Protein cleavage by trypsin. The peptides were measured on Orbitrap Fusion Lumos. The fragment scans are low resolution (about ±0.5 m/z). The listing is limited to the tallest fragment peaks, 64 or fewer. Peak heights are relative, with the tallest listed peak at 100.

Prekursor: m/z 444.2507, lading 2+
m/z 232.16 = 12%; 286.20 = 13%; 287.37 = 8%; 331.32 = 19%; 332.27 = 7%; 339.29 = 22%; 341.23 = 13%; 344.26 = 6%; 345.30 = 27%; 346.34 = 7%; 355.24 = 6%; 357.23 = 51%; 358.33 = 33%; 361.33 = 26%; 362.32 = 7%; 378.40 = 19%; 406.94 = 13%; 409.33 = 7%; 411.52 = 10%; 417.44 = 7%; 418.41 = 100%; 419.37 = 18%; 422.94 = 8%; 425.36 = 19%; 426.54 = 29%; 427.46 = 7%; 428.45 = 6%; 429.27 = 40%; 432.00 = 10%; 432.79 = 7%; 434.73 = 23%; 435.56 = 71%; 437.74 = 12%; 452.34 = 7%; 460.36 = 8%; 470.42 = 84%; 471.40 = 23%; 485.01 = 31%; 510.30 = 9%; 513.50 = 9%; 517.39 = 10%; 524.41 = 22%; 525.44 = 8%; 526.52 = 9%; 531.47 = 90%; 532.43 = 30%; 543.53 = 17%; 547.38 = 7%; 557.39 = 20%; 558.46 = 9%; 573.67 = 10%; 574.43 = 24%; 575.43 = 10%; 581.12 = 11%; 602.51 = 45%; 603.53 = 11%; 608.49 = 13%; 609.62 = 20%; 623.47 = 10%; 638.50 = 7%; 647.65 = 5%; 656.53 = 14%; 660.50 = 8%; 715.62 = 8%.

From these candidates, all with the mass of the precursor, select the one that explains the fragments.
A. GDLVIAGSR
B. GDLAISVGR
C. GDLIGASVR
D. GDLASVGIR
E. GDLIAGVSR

Answer B: GDLAISVGR. Matching the b and y ions to the spectrum gives 4 for A, 12 for B, 6 for C, 8 for D and 7 for E.

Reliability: firm, 99%
Marked peaks:
232.16,y2+
286.20,b3+
331.32,y3+
339.29,b4-H2O+
357.23,b4+
418.41,y4+
419.37,y4+ isotope
435.56,prec-H2O++
452.34,b5-H2O+
470.42,b5+
471.40,b5+ isotope
531.47,y5+
532.43,y5+ isotope
557.39,b6+
558.46,b6+ isotope
602.51,y6+
603.53,y6+ isotope
638.50,b7-H2O+
656.53,b7+
715.62,y7+